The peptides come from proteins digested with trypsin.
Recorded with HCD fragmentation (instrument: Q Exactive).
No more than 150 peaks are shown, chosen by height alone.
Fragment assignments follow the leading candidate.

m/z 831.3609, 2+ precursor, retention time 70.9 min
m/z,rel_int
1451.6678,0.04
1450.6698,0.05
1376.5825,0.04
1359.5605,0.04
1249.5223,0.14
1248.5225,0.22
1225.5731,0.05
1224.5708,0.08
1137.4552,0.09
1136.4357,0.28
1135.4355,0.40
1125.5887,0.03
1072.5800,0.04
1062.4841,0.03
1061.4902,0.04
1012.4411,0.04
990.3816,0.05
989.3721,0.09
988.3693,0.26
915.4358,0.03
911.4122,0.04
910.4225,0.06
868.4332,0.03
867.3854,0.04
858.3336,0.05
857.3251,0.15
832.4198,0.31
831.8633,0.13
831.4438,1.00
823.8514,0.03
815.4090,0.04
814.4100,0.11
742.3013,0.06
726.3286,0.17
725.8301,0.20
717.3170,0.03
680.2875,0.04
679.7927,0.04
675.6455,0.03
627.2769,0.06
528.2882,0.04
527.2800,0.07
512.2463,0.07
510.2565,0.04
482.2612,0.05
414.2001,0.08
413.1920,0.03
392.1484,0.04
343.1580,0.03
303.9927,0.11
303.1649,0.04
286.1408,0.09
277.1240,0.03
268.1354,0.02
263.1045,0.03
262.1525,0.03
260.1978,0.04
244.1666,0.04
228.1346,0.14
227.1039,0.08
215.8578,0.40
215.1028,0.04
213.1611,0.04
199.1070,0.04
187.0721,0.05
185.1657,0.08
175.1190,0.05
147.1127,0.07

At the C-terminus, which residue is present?
Arginine, R.

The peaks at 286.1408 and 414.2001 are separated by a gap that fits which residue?
Subtraction gives 128.0593, which matches the residue mass of glutamine (Q) (128.0586).

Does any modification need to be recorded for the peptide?
The answer is no.

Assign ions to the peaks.
175.1190 y1 | 262.1525 y2 | 512.2463 y4 | 627.2769 y5 | 742.3013 y6 | 857.3251 y7 | 988.3693 y8 | 1135.4355 y9 | 1248.5225 y10 | 1376.5825 y11 | 187.0721 b2 | 286.1408 b3 | 414.2001 b4 | 527.2800 b5 | 1359.5605 y11-NH3 | 679.7927 y11-H2O²⁺ | 510.2565 b5-NH3 | 215.1028 int(DV) | 228.1346 int(VQ) | 528.2882 b5 13C | 858.3336 y7 13C | 989.3721 y8 13C | 990.3816 y8 13C2 | 1136.4357 y9 13C | 1249.5223 y10 13C

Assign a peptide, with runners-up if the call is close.
1) ADVQLFMDDDSYSR (confidence 99%)

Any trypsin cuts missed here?
It has none.

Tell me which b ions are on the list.
b2, b3, b4 and b5.

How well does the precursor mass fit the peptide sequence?
The deviation from the calculated m/z of 831.3592 is +2.0 ppm.

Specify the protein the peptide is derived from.
Caveolin-2 (CAV2, Q66WT7), residues 8 to 21.